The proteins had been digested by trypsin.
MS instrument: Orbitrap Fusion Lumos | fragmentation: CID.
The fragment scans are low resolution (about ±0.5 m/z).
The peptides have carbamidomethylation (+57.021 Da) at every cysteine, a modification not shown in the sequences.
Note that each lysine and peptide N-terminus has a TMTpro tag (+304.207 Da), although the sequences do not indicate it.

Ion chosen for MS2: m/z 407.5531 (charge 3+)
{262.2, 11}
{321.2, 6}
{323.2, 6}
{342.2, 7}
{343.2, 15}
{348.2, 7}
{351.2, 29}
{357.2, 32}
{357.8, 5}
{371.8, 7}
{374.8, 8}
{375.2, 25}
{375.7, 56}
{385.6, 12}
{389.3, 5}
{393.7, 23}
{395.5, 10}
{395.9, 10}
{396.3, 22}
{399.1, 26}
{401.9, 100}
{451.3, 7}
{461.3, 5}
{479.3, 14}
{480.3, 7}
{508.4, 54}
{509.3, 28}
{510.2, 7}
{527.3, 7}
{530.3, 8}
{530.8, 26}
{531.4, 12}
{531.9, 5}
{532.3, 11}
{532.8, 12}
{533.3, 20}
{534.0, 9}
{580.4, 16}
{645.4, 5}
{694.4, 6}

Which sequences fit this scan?
GFANQHSR
Match probability: 99%

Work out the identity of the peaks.
262.2 = y2, 399.1 = y3, 527.3 = y4, 321.2 = y5++, 357.2 = y6++, 580.4 = b3, 694.4 = b4, 401.9 = parent-H2O+++